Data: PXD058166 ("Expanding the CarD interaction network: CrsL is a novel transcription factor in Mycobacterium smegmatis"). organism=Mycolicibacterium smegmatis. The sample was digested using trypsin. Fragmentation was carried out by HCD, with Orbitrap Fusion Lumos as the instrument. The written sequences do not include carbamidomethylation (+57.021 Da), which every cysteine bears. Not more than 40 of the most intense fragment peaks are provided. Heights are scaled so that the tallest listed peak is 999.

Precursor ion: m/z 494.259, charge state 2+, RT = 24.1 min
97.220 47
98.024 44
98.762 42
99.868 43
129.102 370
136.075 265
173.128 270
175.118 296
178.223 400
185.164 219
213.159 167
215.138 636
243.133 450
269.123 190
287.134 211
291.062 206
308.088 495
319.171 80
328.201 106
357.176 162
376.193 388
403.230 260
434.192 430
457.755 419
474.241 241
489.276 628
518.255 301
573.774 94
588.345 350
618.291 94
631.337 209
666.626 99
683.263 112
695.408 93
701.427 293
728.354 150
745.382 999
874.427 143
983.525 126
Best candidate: LENLDVER
Est. probability: 99%
Close rivals: none close
PTMs: none | Chemical formula: C41H70N12O16 | Calculated mass: 986.5033 Da | Bonds covered: 6 of 7 | From protein: Transposase fusion protein (MSMEI_1628, I7F955) | Location: 137-144 | Neutral mass: 986.503 Da | Order taken from the database: V6-E7
Identified fragments: y1 at 175.118, y3 at 403.230, y4 at 518.255, y5 at 631.337, y6 at 745.382, y7 at 874.427, b2 at 243.133, b3 at 357.176, y2-17 at 287.134, y6-17 at 728.354, a2 at 215.138